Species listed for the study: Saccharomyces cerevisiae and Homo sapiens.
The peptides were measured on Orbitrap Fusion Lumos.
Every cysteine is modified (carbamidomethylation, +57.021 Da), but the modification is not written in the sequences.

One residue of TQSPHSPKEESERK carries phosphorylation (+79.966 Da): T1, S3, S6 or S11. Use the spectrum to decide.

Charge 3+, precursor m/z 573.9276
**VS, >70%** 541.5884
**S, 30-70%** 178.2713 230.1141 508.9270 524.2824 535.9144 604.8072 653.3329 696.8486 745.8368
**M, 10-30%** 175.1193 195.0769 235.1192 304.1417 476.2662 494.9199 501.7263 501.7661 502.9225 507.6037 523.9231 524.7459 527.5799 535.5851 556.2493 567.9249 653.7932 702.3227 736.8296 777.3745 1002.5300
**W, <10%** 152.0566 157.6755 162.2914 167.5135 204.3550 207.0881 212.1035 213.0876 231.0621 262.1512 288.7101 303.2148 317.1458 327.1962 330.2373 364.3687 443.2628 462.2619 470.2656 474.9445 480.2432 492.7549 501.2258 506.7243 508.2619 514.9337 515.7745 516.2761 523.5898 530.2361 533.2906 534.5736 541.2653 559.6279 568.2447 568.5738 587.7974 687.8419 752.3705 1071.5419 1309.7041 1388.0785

The modification must be on S6, not on S3, to fit b3 at 317.1458, y10^2+ at 653.7932 and y11^2+ at 702.3227. The ions b2 at 230.1141, y11^2+ at 702.3227 and y12^2+ at 745.8368 fit S6 and not T1. The fragment evidence, y8^2+ at 501.7661, y6 at 777.3745 and y8 at 1002.5300, agrees with S6 but not with S11. The modification is placed on S6, which gives TQSPHS[Phospho]PKEESERK.

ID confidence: 99%
Marked peaks:
ion	m/z
b2-H2O	212.1035
b2-NH3	213.0876
b2	230.1141
y2	303.2148
b3	317.1458
y8-H2O^2+	492.7549
y8^2+	501.7661
prec-H3PO4^3+	541.2653
prec-H2O^3+	567.9249
y10-H3PO4^2+	604.8072
y11-H3PO4^2+	653.3329
y10^2+	653.7932
y12-H3PO4^2+	696.8486
y11^2+	702.3227
y12-H2O^2+	736.8296
y12^2+	745.8368
y6	777.3745
y8	1002.5300
y9-H3PO4	1071.5419